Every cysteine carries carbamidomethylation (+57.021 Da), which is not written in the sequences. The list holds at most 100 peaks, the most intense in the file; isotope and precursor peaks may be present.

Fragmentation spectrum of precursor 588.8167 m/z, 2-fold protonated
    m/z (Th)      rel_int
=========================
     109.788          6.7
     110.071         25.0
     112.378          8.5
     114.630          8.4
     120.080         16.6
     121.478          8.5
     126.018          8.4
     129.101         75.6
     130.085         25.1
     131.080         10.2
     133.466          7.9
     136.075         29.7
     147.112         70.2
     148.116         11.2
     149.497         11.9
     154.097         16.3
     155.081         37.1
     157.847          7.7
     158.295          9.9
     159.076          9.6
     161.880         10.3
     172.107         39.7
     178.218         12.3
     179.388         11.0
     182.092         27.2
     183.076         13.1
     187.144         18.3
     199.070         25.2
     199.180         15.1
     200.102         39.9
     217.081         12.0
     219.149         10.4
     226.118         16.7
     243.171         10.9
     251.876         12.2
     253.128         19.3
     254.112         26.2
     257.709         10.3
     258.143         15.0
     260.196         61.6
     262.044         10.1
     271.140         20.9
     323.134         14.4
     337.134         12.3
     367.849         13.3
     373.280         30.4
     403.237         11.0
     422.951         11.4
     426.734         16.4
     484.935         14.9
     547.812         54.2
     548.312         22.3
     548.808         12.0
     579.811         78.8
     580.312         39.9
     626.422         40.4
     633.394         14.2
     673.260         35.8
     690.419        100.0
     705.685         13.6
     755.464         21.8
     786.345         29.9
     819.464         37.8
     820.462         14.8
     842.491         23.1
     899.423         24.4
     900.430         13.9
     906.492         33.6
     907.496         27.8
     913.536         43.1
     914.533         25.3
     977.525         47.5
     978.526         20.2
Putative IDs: {"QAASEGM[Oxidation]ILLK": 0.99}
Modifications: oxidation on M7 | Matched intensity: 69% | Cleavages seen: 8 of 10 | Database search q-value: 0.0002 | From protein: Candidate beta-glucosidase Glycoside hydrolase family 3 (Fjoh_3392, A5FEF5) | Species: Flavobacterium johnsoniae | Residues whose order the peaks leave open: Q1-A2, M7-I8
Annotated peaks: y(1)-H2O = 129.10 | y(1)-NH3 = 130.09 | internal AS-CO = 131.08 | y(1) = 147.11 | y(1) iso1 = 148.12 | internal AS = 159.08 | a(2) = 172.11 | b(2)-H2O = 182.09 | b(2)-NH3 = 183.08 | internal SE-H2O = 199.07 | b(2) = 200.10 | internal SE = 217.08 | y(2)-NH3 = 243.17 | b(3)-H2O = 253.13 | b(3)-NH3 = 254.11 | y(2) = 260.20 | b(3) = 271.14 | y(3) = 373.28 | precursor-H2O^2 = 579.81 | precursor-H2O^2 iso1 = 580.31 | y(6)-CH4SO = 626.42 | y(5) = 633.39 | b(7)-H2O = 673.26 | y(6) = 690.42 | y(7)-CH4SO = 755.46 | b(8)-H2O = 786.35 | y(7) = 819.46 | y(7) iso1 = 820.46 | y(8)-CH4SO = 842.49 | b(9)-H2O = 899.42 | b(9)-H2O iso1 = 900.43 | y(8) = 906.49 | y(8) iso1 = 907.50 | y(9)-CH4SO = 913.54 | y(9)-CH4SO iso1 = 914.53 | y(9) = 977.53 | y(9) iso1 = 978.53

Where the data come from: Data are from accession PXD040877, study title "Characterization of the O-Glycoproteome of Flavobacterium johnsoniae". The sample analysed here came from Flavobacterium johnsoniae UW101. Sample conditions: strain: UW101; extract: SDS-PAGE gel bands, trypsin digest. For digestion, trypsin was used. Acquired on Orbitrap Fusion Lumos.